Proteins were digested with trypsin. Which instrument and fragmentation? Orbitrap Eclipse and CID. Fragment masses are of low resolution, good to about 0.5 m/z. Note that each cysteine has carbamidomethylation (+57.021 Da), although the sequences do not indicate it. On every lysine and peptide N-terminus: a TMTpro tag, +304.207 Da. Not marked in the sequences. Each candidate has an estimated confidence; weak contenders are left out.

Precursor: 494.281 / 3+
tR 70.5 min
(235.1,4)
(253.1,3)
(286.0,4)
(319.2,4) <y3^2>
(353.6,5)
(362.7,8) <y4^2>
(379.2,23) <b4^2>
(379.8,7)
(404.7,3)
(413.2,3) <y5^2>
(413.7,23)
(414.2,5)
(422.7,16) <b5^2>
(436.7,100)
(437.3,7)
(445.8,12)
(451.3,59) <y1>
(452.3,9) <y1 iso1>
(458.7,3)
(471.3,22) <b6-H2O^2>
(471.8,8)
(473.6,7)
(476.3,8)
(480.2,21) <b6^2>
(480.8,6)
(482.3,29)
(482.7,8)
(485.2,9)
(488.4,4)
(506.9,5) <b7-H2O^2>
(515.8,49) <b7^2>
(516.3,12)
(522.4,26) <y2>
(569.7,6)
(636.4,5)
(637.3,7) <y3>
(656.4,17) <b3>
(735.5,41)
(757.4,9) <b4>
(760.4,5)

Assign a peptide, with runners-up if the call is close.
#1 GFFTSDAK [99%]

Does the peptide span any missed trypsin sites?
It has none.

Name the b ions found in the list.
b3, b4, b5, b6 and b7.

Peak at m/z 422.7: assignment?
Peak at m/z 422.7, assigned b5^2: the first 5 residues (GFFTS), charge 2+.

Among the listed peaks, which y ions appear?
y1, y2, y3, y4 and y5.